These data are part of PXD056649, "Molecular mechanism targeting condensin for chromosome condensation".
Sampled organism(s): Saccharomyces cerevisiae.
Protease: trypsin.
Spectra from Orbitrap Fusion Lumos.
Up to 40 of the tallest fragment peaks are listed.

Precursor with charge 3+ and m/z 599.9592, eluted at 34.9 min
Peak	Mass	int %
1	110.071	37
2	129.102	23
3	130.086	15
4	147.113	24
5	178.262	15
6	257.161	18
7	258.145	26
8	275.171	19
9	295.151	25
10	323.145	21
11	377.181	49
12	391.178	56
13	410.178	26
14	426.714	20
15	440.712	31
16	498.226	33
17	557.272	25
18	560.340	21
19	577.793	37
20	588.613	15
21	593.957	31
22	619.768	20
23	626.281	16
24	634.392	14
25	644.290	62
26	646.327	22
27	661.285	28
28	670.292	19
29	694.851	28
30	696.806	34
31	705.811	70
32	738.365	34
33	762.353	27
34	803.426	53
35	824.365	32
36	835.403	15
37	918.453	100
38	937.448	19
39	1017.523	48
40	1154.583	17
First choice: GAGHSPHHVN[Deamidated]GADTALQK
Estimated probability: 0.99
Chemical formula: C75H116N26O26
Precursor error: +0.2 ppm
Backbone bonds with an ion: 13 of 17
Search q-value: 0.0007
From protein: Glycerophosphocholine phosphodiesterase GDE1 (GDE1, Q02979)
Residues: 961-978
Fragment annotation: 110.071 = imm H | 129.102 = y_1-H2O | 130.086 = y_1-NH3 | 147.113 = y_1 | 257.161 = y_2-H2O | 258.145 = y_2-NH3 | 275.171 = y_2 | 295.151 = a_4 | 323.145 = b_4 | 391.178 = b_8++ | 410.178 = b_5 | 440.712 = b_9++ | 498.226 = b_10++ | 557.272 = y_16+++ | 560.340 = y_5 | 577.793 = y_11++ | 593.957 = prec-H2O+++ | 619.768 = b_13++ | 626.281 = b_7-H2O | 644.290 = b_7 | 646.327 = y_12++ | 661.285 = b_14-H2O++ | 670.292 = b_14++ | 694.851 = y_13++ | 696.806 = b_15-H2O++ | 705.811 = b_15++ | 738.365 = y_14++ | 762.353 = b_16++ | 803.426 = y_8 | 835.403 = y_16++ | 918.453 = y_9 | 1017.523 = y_10 | 1154.583 = y_11